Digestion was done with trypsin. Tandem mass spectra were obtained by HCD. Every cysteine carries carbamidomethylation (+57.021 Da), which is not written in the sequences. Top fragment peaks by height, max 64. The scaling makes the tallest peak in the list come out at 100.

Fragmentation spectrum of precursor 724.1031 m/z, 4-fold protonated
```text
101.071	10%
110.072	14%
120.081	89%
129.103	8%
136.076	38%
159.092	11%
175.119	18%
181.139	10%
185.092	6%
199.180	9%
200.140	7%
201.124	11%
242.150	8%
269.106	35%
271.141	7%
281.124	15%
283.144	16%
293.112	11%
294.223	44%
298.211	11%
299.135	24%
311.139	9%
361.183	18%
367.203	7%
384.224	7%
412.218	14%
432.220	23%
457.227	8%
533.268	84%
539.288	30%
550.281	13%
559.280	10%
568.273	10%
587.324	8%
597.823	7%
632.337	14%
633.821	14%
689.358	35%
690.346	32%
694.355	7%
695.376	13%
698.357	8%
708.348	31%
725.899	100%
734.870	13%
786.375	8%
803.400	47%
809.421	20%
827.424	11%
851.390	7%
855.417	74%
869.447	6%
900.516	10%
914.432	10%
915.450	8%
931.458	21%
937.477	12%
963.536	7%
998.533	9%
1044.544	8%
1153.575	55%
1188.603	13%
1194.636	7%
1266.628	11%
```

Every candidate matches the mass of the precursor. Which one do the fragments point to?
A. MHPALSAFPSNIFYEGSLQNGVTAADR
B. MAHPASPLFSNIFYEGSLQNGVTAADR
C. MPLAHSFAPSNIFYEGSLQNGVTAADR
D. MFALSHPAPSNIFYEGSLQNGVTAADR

Result: A, MHPALSAFPSNIFYEGSLQNGVTAADR.

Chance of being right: 99%
Explained peaks: 175.119 (y1 +R); 361.183 (y3 +AD); 432.220 (y4 +A); 533.268 (y5 +T); 632.337 (y6 +V); 689.358 (y7 +G); 803.400 (y8 +N); 931.458 (y9 +Q); 1044.544 (y10 +L); 1188.603 (y12 +GS); 269.106 (b2 +MH); 550.281 (b5 +PAL); 708.348 (b7 +SA); 855.417 (b8 +F); 1266.628 (b12); 633.821 (b12++); 786.375 (y8-NH3); 914.432 (y9-NH3); 457.227 (y9-H2O++); 568.273 (b11-H2O++); 827.424 (a8); 185.092 (int(PS)); 201.124 (int(LS)); 242.150 (int(LQ)); 271.141 (int(NGV)); 281.124 (int(PSN-H2O)); 283.144 (int(FY-CO)); 293.112 (int(YE)); 299.135 (int(PSN)); 311.139 (int(FY)); 412.218 (int(PSNI)); 101.071 (Q immonium); 110.072 (H immonium); 120.081 (F immonium); 136.076 (Y immonium)